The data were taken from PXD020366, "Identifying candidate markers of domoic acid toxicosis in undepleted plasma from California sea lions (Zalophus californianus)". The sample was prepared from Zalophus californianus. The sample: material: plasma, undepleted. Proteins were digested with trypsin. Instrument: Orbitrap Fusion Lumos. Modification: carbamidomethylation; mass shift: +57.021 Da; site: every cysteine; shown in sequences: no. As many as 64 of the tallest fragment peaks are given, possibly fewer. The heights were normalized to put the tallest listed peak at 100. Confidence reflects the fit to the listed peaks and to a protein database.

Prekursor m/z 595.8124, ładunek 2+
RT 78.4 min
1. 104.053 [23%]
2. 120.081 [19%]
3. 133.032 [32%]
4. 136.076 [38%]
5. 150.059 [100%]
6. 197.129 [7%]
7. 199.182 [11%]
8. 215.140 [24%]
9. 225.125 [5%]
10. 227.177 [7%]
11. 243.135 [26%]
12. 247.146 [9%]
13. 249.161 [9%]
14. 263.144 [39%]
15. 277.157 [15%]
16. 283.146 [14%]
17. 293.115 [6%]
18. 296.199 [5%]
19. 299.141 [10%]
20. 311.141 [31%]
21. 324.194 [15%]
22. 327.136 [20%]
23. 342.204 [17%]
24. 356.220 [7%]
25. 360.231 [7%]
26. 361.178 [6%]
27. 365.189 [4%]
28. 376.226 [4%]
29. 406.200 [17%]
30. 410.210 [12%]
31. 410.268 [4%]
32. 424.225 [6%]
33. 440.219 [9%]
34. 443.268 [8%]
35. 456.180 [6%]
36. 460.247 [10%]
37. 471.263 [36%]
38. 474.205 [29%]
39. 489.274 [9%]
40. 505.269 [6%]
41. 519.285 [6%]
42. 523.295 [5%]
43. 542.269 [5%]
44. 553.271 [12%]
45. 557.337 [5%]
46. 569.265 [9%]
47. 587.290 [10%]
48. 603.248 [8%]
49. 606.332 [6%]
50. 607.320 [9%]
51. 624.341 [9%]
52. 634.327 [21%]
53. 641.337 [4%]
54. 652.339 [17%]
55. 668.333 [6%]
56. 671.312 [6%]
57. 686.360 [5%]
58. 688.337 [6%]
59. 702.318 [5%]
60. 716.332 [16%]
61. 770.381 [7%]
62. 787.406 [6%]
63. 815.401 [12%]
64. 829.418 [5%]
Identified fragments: 150.06 y1 +M; 263.14 y2 +I; 376.23 y3 +L; 243.14 b2 +EL; 342.20 b3 +V; 489.27 b4 +F; 652.34 b5 +Y; 815.40 b6 +Y; 225.13 b2-18; 324.19 b3-18; 471.26 b4-18; 634.33 b5-18; 215.14 a2; 624.34 a5; 787.41 a6; 199.18 int LI-28; 227.18 int LI; 247.15 int VF; 249.16 int YL-28; 277.16 int YL; 283.15 int FY-28; 299.14 int YY-28; 311.14 int FY; 327.14 int YY; 360.23 int LVF; 410.21 int VFY; 440.22 int YYL; 474.21 int FYY; 523.30 int LVFY; 587.29 int FYYL; 104.05 imm. M; 120.08 imm. F; 136.08 imm. Y
Interpretation: ELVFYYLIM [confident, 99%]
Modified residues: none | Formula: C60H87N9O14S | Bond coverage: 7 of 8 | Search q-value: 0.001 | Order not shown by the fragments: E1-L2